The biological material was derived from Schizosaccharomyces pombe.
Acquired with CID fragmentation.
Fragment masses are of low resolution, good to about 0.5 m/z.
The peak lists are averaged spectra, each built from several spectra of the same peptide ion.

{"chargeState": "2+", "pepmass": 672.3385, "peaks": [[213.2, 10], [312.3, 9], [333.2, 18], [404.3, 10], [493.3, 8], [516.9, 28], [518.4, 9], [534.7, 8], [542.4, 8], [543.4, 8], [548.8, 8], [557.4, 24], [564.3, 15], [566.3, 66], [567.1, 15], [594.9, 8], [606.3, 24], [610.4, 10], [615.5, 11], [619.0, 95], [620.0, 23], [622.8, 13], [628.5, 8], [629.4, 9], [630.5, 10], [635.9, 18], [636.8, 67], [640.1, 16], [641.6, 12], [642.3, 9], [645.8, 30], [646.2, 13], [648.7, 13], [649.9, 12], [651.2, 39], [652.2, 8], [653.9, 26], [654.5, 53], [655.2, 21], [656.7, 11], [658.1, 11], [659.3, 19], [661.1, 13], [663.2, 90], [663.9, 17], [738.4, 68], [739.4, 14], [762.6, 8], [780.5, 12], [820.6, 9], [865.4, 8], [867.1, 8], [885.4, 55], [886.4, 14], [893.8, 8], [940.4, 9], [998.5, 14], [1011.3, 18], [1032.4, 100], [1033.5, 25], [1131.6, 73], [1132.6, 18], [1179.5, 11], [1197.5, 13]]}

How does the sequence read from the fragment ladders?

Since the precursor at m/z 672.3385 has charge 2+, its neutral mass is 1342.662 Da.

y series, read from the C-terminus, beginning at water plus a proton (19.018):
y? 333.2: +314.2 = a gap that may be K/Q + W (this step gives no order)
y? 404.3: +71.1 = A
y? 564.3: +160.0 = a gap that may be C + G (this step gives no order)
y? 651.2: +86.9 = S
y? 738.4: +87.2 = S
y? 885.4: +147.0 = a gap consistent with F, or M(+15.99)
y? 1032.4: +147.0 = F
y? 1131.6: +99.2 = V
From: last y ion; to: whole peptide (MH+); difference: 212.1 = a gap that may be D + P, or L/I + V (this step gives no order)

For the b series, read from the N-terminus and start from a proton (1.007):
b2 213.2: +212.2 = a gap that may be D + P, or L/I + V (this step gives no order)
b3 312.3: +99.1 = V
b5 606.3: +294.0 = a gap that may be F + F, or F + M(+15.99), or M + Y, or M(+15.99) + M(+15.99) (this step gives no order)
b7 780.5: +174.2 = a gap that may be A + C, or S + S (this step gives no order)
b? 940.4: +159.9 = a gap that may be C + G (this step gives no order)
b? 1011.3: +70.9 = A
b? 1197.5: +186.2 = a gap that may be W, or A + D, or E + G, or S + V (this step gives no order)
Between the last b ion and the whole peptide (MH+ - H2O): 128.2 = K/Q

These singly charged ions give only part of the sequence: <gap 212.2>VF<gap 147.0>SS<gap 159.9>A<gap 186.2>(K/Q).

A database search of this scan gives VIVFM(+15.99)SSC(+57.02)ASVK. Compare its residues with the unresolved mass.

- VI: calculated 212.152, observed 212.2
- M(+15.99): calculated 147.035, observed 147.0
- C(+57.02): calculated 160.031, observed 159.9
- SV: calculated 186.100, observed 186.2
Calculated mass 1342.662 Da; observed 1342.662 Da.

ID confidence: 0.99
Fragment assignments: b(2) 213.2; b(3) 312.3; y(3) 333.2; y(4) 404.3; y(9)²⁺ 516.9; y(5) 564.3; y(10)²⁺ 566.3; b(5) 606.3; y(11)²⁺ 622.8; y(6) 651.2; y(6)+i 652.2; prec-H2O²⁺ 663.2; y(7) 738.4; y(7)+i 739.4; b(7) 780.5; y(8)-H2O 867.1; y(8) 885.4; y(8)+i 886.4; b(8) 940.4; b(9) 1011.3; y(9) 1032.4; y(9)+i 1033.5; y(10) 1131.6; y(10)+i 1132.6; b(11)-H2O 1179.5; b(11) 1197.5